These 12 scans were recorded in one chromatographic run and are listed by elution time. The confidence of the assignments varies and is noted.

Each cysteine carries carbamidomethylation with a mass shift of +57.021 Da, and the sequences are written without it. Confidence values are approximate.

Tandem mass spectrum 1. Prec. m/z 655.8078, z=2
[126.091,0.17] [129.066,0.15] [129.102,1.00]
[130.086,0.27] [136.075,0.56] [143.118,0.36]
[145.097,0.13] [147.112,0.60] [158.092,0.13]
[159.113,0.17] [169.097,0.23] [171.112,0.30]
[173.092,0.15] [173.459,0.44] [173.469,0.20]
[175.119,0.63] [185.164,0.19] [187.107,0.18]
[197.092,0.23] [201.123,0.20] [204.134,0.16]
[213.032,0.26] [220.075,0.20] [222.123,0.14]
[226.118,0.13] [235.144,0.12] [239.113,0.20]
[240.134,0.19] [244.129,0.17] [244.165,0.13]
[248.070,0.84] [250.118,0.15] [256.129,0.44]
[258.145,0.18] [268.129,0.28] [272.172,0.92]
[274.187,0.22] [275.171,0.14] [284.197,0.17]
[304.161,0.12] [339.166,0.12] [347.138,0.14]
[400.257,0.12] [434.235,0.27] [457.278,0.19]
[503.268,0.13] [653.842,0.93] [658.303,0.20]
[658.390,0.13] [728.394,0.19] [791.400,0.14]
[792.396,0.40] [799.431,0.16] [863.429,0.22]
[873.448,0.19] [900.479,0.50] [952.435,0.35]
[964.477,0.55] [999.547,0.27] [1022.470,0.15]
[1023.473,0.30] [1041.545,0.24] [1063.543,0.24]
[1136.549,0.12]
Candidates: {"SCVTASTM[+15.9949]GPGVK": "more likely than not"}
Peak identities: 129.102 -> y1-H2O, 130.086 -> y1-NH3, 147.112 -> y1, 220.075 -> a2, 248.070 -> b2, 347.138 -> b3, 400.257 -> y4, 457.278 -> y5, 728.394 -> y8-CH4SO, 792.396 -> y8, 799.431 -> y9-CH4SO, 863.429 -> y9, 900.479 -> y10-CH4SO, 964.477 -> y10, 999.547 -> y11-CH4SO, 1063.543 -> y11

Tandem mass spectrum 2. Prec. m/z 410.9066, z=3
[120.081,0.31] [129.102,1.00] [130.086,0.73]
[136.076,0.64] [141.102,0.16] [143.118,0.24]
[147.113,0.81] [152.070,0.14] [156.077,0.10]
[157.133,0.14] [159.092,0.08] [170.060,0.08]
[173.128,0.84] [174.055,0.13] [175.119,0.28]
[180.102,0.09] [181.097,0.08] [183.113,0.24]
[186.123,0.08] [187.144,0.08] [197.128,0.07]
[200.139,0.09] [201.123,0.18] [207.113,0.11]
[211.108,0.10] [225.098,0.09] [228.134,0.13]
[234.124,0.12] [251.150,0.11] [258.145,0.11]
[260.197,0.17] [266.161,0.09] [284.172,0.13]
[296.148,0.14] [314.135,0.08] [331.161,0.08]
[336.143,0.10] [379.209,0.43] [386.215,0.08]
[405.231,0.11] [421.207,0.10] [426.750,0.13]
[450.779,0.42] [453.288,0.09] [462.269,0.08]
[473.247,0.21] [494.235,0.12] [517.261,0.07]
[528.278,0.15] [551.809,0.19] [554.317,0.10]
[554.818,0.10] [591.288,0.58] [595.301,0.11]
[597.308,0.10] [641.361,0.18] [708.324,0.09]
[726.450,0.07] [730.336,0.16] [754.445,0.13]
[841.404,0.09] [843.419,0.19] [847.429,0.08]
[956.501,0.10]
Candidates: {"KSDIREELLK": "almost certain"}
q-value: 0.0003
Peak identities: 129.102 -> y1-H2O, 130.086 -> y1-NH3, 147.113 -> y1, 187.144 -> y3++, 260.197 -> y2, 314.135 -> b3-NH3, 331.161 -> b3, 405.231 -> precursor-NH3+++, 421.207 -> b7-NH3++, 450.779 -> y7++, 528.278 -> internal IREE, 551.809 -> y9++, 841.404 -> b7-NH3

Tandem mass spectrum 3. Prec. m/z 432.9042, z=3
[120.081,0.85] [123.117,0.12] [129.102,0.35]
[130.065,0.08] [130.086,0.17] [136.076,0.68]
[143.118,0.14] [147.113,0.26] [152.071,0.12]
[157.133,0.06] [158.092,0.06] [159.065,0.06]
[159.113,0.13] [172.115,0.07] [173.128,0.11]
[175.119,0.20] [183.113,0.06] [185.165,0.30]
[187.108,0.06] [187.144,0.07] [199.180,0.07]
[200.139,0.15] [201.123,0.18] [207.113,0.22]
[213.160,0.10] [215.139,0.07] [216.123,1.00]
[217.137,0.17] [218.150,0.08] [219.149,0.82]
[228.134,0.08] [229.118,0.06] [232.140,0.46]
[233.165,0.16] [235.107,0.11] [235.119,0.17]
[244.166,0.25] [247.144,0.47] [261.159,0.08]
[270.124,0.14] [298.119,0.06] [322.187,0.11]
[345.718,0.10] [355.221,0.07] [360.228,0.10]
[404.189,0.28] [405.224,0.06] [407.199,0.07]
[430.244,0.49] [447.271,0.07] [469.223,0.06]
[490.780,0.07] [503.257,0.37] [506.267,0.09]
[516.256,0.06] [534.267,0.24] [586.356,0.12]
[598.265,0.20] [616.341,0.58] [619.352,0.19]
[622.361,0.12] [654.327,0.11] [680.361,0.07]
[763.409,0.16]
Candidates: {"KTVVTGIEM[+15.9949]FR": "highly likely"}
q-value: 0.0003
Peak identities: 120.081 -> imm. F, 158.092 -> y1-NH3, 175.119 -> y1, 322.187 -> y2, 405.224 -> y3-CH4SO, 469.223 -> y3, 534.267 -> y4-CH4SO, 586.356 -> b6, 598.265 -> y4

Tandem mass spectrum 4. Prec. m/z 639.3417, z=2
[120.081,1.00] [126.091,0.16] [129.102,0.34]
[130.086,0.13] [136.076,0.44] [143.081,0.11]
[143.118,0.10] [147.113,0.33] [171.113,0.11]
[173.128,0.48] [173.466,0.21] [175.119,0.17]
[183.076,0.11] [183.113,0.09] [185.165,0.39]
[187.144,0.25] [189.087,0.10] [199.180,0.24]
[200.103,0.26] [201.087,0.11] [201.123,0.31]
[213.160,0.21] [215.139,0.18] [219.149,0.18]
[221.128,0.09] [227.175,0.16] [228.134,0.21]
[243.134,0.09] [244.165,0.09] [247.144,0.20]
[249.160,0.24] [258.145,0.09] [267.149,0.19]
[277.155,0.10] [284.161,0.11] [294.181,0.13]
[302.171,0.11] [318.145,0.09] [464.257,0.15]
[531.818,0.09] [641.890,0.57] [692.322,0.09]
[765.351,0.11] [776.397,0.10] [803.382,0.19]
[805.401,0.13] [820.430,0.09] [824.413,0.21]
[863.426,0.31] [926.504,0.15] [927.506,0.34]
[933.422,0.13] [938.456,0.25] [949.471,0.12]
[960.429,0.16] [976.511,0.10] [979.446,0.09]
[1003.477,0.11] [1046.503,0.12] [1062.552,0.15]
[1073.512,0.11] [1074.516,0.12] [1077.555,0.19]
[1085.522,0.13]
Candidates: {"SITLSSTMGPGVK": "highly likely"}
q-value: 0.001
Peak identities: 129.102 -> y1-H2O, 130.086 -> y1-NH3, 147.113 -> y1, 173.128 -> a2, 183.113 -> b2-H2O, 201.123 -> b2, 284.161 -> b3-H2O, 302.171 -> b3, 776.397 -> y8, 863.426 -> y9, 976.511 -> y10, 1077.555 -> y11

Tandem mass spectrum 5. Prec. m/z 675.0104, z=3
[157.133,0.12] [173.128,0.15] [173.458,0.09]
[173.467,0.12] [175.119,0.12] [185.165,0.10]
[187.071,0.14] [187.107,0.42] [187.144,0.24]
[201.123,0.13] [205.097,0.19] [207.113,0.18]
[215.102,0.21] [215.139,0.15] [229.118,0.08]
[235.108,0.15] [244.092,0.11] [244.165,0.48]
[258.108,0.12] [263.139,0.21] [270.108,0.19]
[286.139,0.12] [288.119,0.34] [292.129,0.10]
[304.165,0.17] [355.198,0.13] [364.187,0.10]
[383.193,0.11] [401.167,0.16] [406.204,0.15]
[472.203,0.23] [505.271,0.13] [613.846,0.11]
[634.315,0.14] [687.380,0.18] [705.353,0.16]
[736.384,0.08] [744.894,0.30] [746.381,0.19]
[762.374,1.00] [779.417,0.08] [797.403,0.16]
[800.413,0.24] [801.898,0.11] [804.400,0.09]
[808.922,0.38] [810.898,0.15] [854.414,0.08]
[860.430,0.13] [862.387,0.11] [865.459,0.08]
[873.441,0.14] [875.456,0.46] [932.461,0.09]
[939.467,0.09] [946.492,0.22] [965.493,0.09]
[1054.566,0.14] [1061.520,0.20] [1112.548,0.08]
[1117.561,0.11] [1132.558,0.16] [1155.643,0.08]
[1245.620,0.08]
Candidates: {"FGVVEGLM[+15.9949]TTVHSTTATQK": "highly likely"}
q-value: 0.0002
Peak identities: 205.097 -> b2, 304.165 -> b3, 736.384 -> y7, 746.381 -> y14++, 801.898 -> y15-H2O++, 810.898 -> y15++, 860.430 -> y16++, 873.441 -> y8, 932.461 -> b9-H2O

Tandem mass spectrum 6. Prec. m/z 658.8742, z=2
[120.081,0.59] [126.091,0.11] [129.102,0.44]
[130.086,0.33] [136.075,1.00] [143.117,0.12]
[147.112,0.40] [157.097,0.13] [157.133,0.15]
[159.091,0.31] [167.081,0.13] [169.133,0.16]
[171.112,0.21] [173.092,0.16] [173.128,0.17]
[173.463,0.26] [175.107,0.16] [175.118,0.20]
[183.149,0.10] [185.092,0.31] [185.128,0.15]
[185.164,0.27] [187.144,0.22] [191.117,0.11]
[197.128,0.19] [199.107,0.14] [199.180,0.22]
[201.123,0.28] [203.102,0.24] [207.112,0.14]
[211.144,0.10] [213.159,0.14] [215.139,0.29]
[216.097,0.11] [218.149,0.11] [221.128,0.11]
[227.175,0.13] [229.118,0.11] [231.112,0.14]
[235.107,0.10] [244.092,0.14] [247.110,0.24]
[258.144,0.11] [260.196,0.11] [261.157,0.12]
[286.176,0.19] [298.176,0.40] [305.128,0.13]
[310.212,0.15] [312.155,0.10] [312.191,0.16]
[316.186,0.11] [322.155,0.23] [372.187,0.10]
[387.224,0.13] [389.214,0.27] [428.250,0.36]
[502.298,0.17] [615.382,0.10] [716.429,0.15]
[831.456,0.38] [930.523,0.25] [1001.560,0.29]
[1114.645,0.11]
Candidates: {"TTVAIDTILNQK": "almost certain"}
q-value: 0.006
Peak identities: 129.102 -> y1-H2O, 130.086 -> y1-NH3, 147.112 -> y1, 175.107 -> a2, 185.092 -> b2-H2O, 203.102 -> b2, 258.144 -> y2-NH3, 372.187 -> y3-NH3, 389.214 -> y3, 502.298 -> y4, 615.382 -> y5, 716.429 -> y6, 831.456 -> y7, 1114.645 -> y10

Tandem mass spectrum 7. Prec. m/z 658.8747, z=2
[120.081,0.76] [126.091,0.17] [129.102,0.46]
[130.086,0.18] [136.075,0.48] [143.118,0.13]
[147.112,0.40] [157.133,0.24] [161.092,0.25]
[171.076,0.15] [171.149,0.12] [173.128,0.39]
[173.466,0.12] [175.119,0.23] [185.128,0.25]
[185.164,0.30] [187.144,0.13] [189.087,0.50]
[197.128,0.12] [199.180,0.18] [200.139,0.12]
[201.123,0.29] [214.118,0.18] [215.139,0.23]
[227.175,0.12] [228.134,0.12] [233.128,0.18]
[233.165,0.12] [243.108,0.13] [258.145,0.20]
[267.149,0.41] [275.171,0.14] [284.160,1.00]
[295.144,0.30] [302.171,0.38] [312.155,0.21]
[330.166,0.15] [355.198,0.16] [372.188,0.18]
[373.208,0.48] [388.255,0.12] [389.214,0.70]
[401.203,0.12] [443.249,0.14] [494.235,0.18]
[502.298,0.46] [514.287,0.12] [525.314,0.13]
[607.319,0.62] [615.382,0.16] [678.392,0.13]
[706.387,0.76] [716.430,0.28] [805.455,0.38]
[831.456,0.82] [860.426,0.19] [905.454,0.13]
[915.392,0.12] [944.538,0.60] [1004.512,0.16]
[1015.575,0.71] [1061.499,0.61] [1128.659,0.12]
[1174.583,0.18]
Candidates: {"TSIAIDTIINQK": "almost certain"}
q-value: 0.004
Peak identities: 129.102 -> y1-H2O, 130.086 -> y1-NH3, 147.112 -> y1, 157.133 -> internal IA-CO, 161.092 -> a2, 171.076 -> b2-H2O, 173.128 -> internal SI-CO, 185.128 -> internal IA, 187.144 -> internal TI-CO, 189.087 -> b2, 197.128 -> internal TI-H2O, 199.180 -> internal II-CO, 200.139 -> internal IN-CO, 201.123 -> internal SI, 215.139 -> internal TI, 227.175 -> internal II, 228.134 -> internal IN, 243.108 -> internal NQ, 258.145 -> y2-NH3, 275.171 -> y2, 284.160 -> b3-H2O, 302.171 -> b3, 312.155 -> internal IDT-H2O, 330.166 -> internal IDT, 355.198 -> b4-H2O, 372.188 -> y3-NH3, 373.208 -> b4, 389.214 -> y3, 401.203 -> internal AIDT, 443.249 -> internal IDTI, 502.298 -> y4, 615.382 -> y5, 716.430 -> y6, 831.456 -> y7, 944.538 -> y8, 1015.575 -> y9, 1128.659 -> y10

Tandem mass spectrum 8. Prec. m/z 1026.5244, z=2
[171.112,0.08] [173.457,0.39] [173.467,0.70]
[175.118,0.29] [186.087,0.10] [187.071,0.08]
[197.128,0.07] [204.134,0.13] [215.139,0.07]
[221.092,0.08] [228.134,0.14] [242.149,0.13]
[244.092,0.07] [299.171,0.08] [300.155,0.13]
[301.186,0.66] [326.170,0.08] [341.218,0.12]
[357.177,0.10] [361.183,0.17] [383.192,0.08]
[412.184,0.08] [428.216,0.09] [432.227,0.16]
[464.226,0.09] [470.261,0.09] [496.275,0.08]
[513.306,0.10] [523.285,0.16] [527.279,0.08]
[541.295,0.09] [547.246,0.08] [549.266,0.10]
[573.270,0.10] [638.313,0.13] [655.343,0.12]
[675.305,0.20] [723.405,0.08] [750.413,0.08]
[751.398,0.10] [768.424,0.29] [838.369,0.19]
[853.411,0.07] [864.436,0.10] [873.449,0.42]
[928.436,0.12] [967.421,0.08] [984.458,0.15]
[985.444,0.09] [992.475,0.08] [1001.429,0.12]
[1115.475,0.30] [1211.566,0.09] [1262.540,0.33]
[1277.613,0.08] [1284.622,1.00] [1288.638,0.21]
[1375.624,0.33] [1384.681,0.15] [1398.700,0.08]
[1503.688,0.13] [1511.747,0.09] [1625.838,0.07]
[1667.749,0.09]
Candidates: {"AGLGELNLPANEPGSSIMPGK": "almost certain"}
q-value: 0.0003
Peak identities: 204.134 -> y2, 228.134 -> internal GLG, 242.149 -> b3, 299.171 -> b4, 300.155 -> internal LGE, 301.186 -> y3, 341.218 -> internal LNL, 357.177 -> internal ELN, 412.184 -> internal PANE, 428.216 -> b5, 432.227 -> y4, 470.261 -> internal ELNL, 513.306 -> a6, 523.285 -> b6-H2O, 541.295 -> b6, 573.270 -> internal PGSSIM, 638.313 -> b7-NH3, 655.343 -> b7, 750.413 -> b8-H2O, 751.398 -> b8-NH3, 768.424 -> b8, 873.449 -> y9, 1284.622 -> y13, 1511.747 -> y15

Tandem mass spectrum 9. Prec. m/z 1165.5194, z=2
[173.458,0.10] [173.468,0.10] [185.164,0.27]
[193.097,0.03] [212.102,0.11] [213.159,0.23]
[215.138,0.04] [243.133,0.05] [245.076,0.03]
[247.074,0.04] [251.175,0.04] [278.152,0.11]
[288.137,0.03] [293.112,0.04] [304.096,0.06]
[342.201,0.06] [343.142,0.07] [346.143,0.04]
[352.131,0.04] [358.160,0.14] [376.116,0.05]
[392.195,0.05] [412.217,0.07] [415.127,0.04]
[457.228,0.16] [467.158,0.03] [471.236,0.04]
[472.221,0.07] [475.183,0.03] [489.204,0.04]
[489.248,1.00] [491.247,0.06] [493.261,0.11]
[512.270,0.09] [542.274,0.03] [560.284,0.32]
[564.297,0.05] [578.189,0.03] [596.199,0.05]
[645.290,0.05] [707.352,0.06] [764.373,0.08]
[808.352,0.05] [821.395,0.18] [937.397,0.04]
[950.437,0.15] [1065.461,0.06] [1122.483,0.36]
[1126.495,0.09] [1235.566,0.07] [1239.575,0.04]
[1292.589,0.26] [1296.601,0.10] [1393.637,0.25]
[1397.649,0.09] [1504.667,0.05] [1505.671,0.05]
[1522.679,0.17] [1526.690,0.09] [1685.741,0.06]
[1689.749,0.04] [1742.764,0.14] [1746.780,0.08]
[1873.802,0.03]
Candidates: {"VLEDMGYETGLGDEGGFAPNMK": "almost certain"}
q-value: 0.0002
Peak identities: 185.164 -> a2, 212.102 -> internal PN, 213.159 -> b2, 215.138 -> internal LE-CO, 243.133 -> internal LE, 245.076 -> internal ED, 247.074 -> internal DM, 278.152 -> y2, 293.112 -> internal YE, 304.096 -> internal DMG, 342.201 -> b3, 343.142 -> internal PNM, 352.131 -> internal MGY, 358.160 -> internal LED, 376.116 -> internal EDM, 392.195 -> y3, 457.228 -> b4, 467.158 -> internal DMGY, 471.236 -> y4-H2O, 472.221 -> y4-NH3, 489.248 -> y4, 560.284 -> y5, 645.290 -> b6, 707.352 -> y6, 764.373 -> y7, 808.352 -> b7, 821.395 -> y8, 937.397 -> b8, 950.437 -> y9, 1065.461 -> y10, 1122.483 -> y11, 1235.566 -> y12, 1292.589 -> y13, 1393.637 -> y14, 1504.667 -> y15-H2O, 1505.671 -> y15-H2O isotope, 1522.679 -> y15, 1685.741 -> y16, 1742.764 -> y17, 1873.802 -> y18

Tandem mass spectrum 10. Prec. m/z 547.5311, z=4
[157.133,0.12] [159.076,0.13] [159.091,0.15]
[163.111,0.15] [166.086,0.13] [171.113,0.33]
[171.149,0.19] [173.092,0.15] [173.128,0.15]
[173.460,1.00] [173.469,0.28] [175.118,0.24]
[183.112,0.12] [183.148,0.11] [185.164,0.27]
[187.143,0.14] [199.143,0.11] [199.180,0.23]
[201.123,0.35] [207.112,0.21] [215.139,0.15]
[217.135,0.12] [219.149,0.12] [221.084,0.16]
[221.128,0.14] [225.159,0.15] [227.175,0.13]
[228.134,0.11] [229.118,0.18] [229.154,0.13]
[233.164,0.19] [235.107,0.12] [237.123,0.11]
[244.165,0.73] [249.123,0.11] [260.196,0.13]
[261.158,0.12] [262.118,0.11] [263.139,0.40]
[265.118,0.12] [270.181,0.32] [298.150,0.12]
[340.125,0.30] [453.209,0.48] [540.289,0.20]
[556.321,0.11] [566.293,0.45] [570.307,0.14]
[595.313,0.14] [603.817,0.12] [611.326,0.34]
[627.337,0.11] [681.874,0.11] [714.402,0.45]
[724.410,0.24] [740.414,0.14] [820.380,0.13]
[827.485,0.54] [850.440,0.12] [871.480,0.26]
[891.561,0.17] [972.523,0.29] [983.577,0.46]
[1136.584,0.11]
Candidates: {"SDHILIGGGMAYTFLAAQGHK": "almost certain"}
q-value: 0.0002
Peak identities: 228.134 -> internal IGG, 340.125 -> b3, 453.209 -> b4, 540.289 -> y5, 566.293 -> b5, 603.817 -> y11++, 611.326 -> y6, 724.410 -> y7, 850.440 -> b9, 871.480 -> y8, 972.523 -> y9

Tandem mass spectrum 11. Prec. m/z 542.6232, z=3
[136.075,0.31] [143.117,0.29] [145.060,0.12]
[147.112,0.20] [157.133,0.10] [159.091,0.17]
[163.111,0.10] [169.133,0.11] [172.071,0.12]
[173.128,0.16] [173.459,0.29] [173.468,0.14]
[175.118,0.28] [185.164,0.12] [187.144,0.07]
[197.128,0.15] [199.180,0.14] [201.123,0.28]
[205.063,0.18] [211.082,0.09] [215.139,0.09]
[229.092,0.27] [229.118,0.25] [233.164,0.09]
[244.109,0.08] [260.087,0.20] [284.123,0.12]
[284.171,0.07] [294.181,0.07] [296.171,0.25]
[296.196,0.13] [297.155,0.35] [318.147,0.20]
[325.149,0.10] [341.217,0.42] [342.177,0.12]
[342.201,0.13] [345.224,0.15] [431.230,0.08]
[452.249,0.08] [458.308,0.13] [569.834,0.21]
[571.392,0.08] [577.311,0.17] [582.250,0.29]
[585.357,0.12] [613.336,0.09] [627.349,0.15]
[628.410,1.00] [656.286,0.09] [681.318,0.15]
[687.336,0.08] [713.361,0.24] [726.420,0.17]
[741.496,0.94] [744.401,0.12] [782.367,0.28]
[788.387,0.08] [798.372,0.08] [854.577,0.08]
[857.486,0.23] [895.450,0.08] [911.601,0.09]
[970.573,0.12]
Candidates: {"SGDIDPAIIEFIAHK": "highly likely"}
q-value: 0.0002
Peak identities: 145.060 -> b2, 147.112 -> y1, 260.087 -> b3, 284.171 -> y2, 569.834 -> y10++, 627.349 -> y11++, 656.286 -> b7, 744.401 -> y6, 857.486 -> y7, 970.573 -> y8

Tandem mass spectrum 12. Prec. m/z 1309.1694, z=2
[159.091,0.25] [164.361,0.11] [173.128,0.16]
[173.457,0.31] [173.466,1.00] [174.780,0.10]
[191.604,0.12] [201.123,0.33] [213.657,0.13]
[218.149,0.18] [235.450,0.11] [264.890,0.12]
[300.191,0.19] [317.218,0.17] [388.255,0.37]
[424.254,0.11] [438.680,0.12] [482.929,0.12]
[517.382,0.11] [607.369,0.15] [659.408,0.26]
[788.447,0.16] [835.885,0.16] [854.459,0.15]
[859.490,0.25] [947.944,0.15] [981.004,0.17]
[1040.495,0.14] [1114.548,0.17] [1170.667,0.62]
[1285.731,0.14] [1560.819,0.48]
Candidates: {"TVVWNGPM[+15.9949]GVFENPTLAEGTIAVAK": "highly likely"}
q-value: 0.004
Peak identities: 159.091 -> imm. W, 173.128 -> a2, 201.123 -> b2, 218.149 -> y2, 300.191 -> b3, 317.218 -> y3, 388.255 -> y4, 659.408 -> y7, 788.447 -> y8, 859.490 -> y9, 981.004 -> y19++, 1040.495 -> b10-NH3, 1170.667 -> y12, 1560.819 -> y15

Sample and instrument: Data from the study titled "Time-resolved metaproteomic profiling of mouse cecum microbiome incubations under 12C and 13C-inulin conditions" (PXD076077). Proteins were digested with trypsin. Spectra from Orbitrap Fusion, fragmentation method HCD.